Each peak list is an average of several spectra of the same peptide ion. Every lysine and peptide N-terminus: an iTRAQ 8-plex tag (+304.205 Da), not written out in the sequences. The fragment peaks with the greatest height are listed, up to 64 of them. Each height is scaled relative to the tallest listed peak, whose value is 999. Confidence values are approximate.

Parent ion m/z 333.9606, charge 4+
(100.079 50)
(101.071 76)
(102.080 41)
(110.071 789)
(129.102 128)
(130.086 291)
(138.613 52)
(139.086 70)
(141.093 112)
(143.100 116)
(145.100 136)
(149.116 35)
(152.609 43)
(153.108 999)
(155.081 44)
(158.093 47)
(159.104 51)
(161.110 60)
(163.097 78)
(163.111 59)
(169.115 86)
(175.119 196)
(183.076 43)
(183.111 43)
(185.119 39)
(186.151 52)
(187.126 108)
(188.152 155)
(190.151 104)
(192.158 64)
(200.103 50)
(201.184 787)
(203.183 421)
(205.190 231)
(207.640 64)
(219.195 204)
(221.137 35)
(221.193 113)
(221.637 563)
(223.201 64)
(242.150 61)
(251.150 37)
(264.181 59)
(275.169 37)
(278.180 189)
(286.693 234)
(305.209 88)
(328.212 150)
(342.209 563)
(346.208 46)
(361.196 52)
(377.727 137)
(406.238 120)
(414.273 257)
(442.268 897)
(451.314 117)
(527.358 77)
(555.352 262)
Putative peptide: HLQAGAK
Assignment confidence: secure
Runners-up: none in contention
Mods: only the fixed ones
Elemental formula: C45[13C]14H101N17[15N]2O15
Calculated mass: 1331.8135 Da
Intensity explained: 42%
Cleavages seen: 6 of 6
Residues the ladder does not order: none
Annotated peaks: immonium Q at 101.071; immonium H at 110.071; int(AGA) at 200.103; b1++ at 221.637; b2++ at 278.180; intact tag at 305.209; b3++ at 342.209; b4++ at 377.727; b5++ at 406.238; a1 at 414.273; b1 at 442.268; y1 at 451.314; a2 at 527.358; b2 at 555.352

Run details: Sample from Arabidopsis thaliana. Precursor fragmentation: HCD.